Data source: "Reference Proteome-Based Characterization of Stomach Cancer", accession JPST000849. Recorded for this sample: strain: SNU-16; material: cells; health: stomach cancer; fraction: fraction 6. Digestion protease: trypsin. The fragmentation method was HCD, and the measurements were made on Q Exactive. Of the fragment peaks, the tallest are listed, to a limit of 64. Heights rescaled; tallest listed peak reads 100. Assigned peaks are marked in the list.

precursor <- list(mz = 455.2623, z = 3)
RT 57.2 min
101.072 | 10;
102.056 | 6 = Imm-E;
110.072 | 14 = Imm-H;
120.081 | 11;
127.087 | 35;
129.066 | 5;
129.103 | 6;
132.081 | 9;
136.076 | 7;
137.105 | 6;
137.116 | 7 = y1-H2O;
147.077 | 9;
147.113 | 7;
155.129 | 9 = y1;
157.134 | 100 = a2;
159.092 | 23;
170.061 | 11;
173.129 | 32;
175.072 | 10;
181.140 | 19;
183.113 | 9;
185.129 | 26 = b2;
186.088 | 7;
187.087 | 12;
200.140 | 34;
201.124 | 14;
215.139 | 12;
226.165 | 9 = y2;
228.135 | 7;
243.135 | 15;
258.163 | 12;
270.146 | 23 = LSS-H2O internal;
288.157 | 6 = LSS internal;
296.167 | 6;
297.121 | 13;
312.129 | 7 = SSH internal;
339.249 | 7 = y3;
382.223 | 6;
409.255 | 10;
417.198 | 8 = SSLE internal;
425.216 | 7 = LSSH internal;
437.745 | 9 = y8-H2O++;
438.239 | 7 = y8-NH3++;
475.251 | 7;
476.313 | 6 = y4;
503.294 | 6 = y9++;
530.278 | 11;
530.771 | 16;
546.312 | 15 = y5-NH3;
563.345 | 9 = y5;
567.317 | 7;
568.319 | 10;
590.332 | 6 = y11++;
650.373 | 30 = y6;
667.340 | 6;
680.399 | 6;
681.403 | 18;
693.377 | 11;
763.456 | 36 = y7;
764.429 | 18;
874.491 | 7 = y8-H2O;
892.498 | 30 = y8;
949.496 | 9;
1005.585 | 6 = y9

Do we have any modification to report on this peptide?
Yes, as follows: a heavy SILAC label on K13.

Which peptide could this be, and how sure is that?
ALSSLELSSHLAK[Label:13C(6)15N(2)]
Confidence: near certain
Not ruled out: nothing close

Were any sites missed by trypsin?
Zero.

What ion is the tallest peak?
The ion at m/z 157.134 is a2, corresponding to the first 2 residues (AL), charge 1+, minus CO.

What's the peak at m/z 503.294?
Ion: y9++. m/z: 503.294. Corresponds to the last 9 residues (LELSSHLAK), charge 2+.